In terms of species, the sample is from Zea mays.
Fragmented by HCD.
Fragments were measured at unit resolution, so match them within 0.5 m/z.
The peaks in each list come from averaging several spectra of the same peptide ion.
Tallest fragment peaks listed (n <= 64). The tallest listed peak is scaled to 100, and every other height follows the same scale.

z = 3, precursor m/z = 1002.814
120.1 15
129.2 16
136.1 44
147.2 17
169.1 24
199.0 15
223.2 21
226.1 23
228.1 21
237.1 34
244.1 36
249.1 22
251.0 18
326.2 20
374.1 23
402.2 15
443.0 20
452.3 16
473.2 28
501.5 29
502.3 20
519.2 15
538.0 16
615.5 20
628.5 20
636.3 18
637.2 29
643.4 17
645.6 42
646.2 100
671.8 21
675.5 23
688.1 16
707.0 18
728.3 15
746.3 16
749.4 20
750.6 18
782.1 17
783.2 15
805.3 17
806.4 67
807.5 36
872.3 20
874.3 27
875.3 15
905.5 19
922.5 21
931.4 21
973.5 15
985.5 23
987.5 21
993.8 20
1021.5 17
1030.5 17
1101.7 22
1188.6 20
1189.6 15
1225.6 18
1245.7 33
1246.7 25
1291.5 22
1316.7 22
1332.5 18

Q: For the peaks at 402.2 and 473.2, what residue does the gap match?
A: Subtraction gives 71.0, which matches the residue mass of alanine (A) (71.0).

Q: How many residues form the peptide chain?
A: A total of 29 residues.

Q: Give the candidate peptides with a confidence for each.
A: QSGTSIGDQGM[+15.9949]FSSYQAGSVPVGLYAVQR - 0.99

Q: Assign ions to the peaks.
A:
y3: 402.2
y4: 473.2
y4 2+: 237.1
y5: 636.3
y6: 749.4
y7: 806.4
y8: 905.5
y10: 1101.7
y12: 1245.7
y13: 1316.7
b4: 374.1
b8: 746.3
b9: 874.3
b10: 931.4
y9-NH3: 985.5
b2-NH3: 199.0
b8-H2O: 728.3
b17-H2O 2+: 872.3
y11 or y22 2+: 1188.6
imm(F): 120.1
imm(Y): 136.1
y7 iso1: 807.5
b9 iso1: 875.3
y12 iso1: 1246.7

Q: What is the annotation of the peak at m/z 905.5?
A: The identity of the m/z 905.5 peak is y8: the last 8 residues (VGLYAVQR), charge 1+.

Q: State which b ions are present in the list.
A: b4, b8, b9 and b10.

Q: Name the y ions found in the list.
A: y3, y4, y5, y6, y7, y8, y10, y12 and y13.